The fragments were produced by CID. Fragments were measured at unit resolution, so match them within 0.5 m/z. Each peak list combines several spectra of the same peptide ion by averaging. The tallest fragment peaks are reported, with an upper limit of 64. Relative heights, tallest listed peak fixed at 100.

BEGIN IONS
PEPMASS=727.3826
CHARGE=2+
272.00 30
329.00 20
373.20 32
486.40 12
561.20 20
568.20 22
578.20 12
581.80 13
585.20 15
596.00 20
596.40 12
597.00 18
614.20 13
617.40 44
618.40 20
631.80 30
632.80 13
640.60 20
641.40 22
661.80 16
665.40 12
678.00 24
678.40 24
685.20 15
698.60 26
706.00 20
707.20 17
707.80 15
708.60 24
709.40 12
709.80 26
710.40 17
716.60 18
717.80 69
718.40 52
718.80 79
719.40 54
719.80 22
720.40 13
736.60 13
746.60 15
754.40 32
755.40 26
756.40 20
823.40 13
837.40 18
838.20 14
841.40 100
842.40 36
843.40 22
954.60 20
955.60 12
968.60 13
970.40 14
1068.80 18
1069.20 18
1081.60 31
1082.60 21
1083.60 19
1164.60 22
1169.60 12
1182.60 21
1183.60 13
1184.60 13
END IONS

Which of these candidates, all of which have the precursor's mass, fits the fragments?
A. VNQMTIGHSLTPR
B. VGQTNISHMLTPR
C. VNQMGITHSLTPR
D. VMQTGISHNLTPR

Candidate B, VGQTNISHMLTPR. Matched b and y ions: 9 for A, 16 for B, 9 for C and 9 for D.

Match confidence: confident
Assignments:
- 373.20: y3
- 486.40: y4
- 617.40: y5
- 754.40: y6
- 841.40: y7
- 954.60: y8
- 1169.60: y10
- 678.00: y12(2+)
- 837.40: b8
- 968.60: b9
- 1081.60: b10
- 1182.60: b11
- 823.40: y7-18
- 596.40: b6-17
- 1164.60: b11-18
- 718.80: prec-18(2+)
- 618.40: y5+i
- 842.40: y7+i
- 955.60: y8+i
- 1082.60: b10+i
- 1183.60: b11+i